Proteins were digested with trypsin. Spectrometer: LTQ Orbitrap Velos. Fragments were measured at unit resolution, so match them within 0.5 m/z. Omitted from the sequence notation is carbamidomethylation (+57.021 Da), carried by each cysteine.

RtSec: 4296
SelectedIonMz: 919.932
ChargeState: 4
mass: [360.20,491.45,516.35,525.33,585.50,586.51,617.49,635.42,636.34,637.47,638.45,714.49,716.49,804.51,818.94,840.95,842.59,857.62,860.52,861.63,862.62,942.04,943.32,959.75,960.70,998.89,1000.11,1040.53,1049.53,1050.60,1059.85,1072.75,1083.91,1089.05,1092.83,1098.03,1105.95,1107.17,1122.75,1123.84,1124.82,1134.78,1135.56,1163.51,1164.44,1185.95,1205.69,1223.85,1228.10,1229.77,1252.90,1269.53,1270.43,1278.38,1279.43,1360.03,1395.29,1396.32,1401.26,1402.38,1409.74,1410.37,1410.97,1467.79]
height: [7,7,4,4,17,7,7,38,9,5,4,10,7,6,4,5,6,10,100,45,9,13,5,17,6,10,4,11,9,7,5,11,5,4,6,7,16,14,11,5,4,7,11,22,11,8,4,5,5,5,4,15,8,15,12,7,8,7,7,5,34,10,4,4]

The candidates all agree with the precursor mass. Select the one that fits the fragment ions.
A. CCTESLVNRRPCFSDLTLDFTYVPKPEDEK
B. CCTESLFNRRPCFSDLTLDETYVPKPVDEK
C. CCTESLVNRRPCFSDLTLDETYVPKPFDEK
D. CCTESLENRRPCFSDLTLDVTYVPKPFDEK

Option: C; peptide: CCTESLVNRRPCFSDLTLDETYVPKPFDEK. Ion matches (b and y): 15 for A, 3 for B, 20 for C and 12 for D.

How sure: 99%
Ions assigned: 617.49 [y5-H2O] | 635.42 [y5] | 636.34 [y5 isotope] | 840.95 [b13++] | 842.59 [y7-H2O] | 860.52 [y7] | 861.63 [y7 isotope] | 942.04 [b15++] | 959.75 [y8] | 960.70 [y8 isotope] | 998.89 [b16++ or y17++] | 1072.75 [y18++] | 1105.95 [b18++] | 1122.75 [y9] | 1123.84 [y9 isotope] | 1163.51 [b19++] | 1205.69 [y10-H2O] | 1223.85 [y10] | 1278.38 [b21++] | 1467.79 [y12]